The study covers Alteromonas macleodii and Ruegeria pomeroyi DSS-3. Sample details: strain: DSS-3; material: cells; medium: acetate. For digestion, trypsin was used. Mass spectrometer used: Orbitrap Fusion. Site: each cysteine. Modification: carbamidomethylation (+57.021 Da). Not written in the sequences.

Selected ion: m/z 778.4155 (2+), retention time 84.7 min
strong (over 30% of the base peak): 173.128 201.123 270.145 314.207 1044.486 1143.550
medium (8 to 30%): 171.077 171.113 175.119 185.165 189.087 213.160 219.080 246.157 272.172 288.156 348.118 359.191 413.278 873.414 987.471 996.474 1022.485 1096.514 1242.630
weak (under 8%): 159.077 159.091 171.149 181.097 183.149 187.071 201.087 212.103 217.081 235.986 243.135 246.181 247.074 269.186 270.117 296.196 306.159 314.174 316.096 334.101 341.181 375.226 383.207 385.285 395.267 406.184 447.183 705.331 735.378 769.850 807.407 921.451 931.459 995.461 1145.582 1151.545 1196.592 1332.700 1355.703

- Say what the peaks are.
  - 175.119: y1
- 246.157: y2
- 406.184: y3
- 705.331: y6
- 873.414: y8
- 987.471: y10
- 1044.486: y11
- 1143.550: y12
- 1242.630: y13
- 1355.703: y14
- 201.123: b2
- 314.207: b3
- 413.278: b4
- 296.196: b3-H2O
- 395.267: b4-H2O
- 173.128: a2
- 171.113: int(GL)
- 185.165: int(VL-CO)
- 212.103: int(GGP)
- 213.160: int(VL)
- 243.135: int(LE)

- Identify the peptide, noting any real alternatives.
  TVLVVGGGPAGLECAR - high, 99%
Probable co-eluting peptide: STVAVTDATFDAEVK, 2+, precursor 777.39. Ions: b2 189.087, y2 246.181, b3 288.156, b4 359.191, y3 375.226, y9 995.461, y10 1096.514